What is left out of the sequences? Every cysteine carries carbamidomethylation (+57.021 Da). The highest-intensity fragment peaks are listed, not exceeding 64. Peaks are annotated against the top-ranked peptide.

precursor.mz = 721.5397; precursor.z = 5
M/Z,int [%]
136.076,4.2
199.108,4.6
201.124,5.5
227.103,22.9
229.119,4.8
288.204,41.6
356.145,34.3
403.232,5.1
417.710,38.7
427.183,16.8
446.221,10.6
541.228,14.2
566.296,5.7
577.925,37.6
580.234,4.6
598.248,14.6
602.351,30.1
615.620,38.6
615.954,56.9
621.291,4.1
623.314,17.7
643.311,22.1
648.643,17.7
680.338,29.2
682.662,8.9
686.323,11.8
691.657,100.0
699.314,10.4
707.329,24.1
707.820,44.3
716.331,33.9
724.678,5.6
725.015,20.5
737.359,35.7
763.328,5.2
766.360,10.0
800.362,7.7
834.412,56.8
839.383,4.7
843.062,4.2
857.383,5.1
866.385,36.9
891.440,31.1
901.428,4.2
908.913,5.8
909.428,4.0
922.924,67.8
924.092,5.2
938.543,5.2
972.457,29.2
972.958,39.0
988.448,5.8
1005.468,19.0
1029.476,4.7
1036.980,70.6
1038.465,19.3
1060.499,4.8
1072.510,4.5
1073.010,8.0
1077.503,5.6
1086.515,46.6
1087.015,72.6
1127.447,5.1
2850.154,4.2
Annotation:
288.204: y2 +LR
403.232: y3 +D
566.296: y4 +Y
623.314: y5 +G
680.338: y6 +G
737.359: y7 +G
834.412: y8 +P
417.710: y8(2+)
891.440: y9 +G
446.221: y9(2+)
1005.468: y10 +N
716.331: y14(2+)
763.328: b9
866.385: b18(2+)
577.925: b18(3+)
922.924: b19(2+) +L
615.620: b19(3+)
972.457: b20(2+) +V
648.643: b20(3+)
1036.980: b21(2+) +E
691.657: b21(3+)
1086.515: b22(2+) +V
724.678: b22(3+)
843.062: b25(3+) +PEE
988.448: y10-NH3
707.329: y14-H2O(2+)
707.820: y14-NH3(2+)
800.362: b17-NH3(2+)
857.383: b18-H2O(2+)
1077.503: b22-H2O(2+)
901.428: parent(4+)
199.108: int PE-CO
201.124: int DL-CO
227.103: int PE
229.119: int DL
356.145: int PEE
427.183: int PEEA
541.228: int PEEAN
598.248: int PEEANG
136.076: immonium Y
615.954: b19(3+) 13C
725.015: b22(3+) 13C
972.958: b20(2+) 13C
1087.015: b22(2+) 13C
Sequence: KGSSGSGSDSPHRTSTSDLVEVPEEANGPGGGYDLR picked at isotope +1
Reliability: good, 90%
PTMs: none; Elemental formula: C147H232N46O60; Calculated mass: 3601.6517 Da; Explained intensity: 87%; Protein: SH3 and cysteine-rich domain-containing protein (STAC, Q99469); Organism: Homo sapiens

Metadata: The sample material stems from Homo sapiens. The protease here was trypsin. Fragmentation was carried out by HCD.